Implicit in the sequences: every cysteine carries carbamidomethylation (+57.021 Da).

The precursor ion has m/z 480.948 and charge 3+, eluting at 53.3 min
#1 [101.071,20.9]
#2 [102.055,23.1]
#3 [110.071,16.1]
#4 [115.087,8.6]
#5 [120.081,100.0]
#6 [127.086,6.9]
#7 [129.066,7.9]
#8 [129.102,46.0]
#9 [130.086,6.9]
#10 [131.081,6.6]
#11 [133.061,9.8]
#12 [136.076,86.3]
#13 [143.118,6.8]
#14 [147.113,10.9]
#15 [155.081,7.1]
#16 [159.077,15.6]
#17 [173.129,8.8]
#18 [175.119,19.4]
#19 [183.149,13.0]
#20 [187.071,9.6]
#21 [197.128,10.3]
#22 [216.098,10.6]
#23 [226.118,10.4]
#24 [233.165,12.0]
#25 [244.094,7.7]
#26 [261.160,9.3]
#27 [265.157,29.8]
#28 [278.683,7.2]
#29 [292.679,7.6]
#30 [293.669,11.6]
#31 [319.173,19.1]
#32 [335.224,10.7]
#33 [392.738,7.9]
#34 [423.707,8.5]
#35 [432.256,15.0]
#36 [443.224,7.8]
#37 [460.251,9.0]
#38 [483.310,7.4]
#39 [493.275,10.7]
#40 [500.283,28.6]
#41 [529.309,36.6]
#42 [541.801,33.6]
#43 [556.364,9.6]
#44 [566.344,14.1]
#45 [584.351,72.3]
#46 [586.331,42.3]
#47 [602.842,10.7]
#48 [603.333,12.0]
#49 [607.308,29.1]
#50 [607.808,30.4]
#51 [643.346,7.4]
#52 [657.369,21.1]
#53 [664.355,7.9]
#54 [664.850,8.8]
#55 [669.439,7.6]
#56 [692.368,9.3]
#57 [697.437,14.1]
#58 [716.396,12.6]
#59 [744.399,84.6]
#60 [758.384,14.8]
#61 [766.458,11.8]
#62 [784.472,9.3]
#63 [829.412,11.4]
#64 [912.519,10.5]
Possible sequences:
1) IRVNTISAGPLGSR (0.99)
Chemical formula: C61H109N21O19 | Monoisotopic mass: 1439.8209 Da | Intensity explained: 39% | Backbone bonds with an ion: 8 of 13 | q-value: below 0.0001 | Residues the ladder does not order: I1-T5, G12-S13
Peak annotations: 127.086 b2-NH3++, 175.119 y1, 216.098 internal SAG, 226.118 internal AGP, 265.157 y5++, 292.679 b5++, 293.669 y6++, 319.173 y3, 392.738 b7++, 432.256 y4, 529.309 y5, 566.344 b5-H2O, 584.351 b5, 586.331 y6, 657.369 y7, 669.439 a6, 697.437 b6, 744.399 y8, 766.458 b7-H2O, 784.472 b7, 912.519 b9

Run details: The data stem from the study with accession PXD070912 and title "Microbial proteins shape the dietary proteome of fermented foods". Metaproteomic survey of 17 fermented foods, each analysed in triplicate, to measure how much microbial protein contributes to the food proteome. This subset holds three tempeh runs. Sample details: material: tempeh; extract: SDS lysate, S-Trap tryptic peptides. Enzymatic digestion was performed using trypsin. The measurements used Orbitrap Exploris 480 as the mass spectrometer and HCD for fragmentation.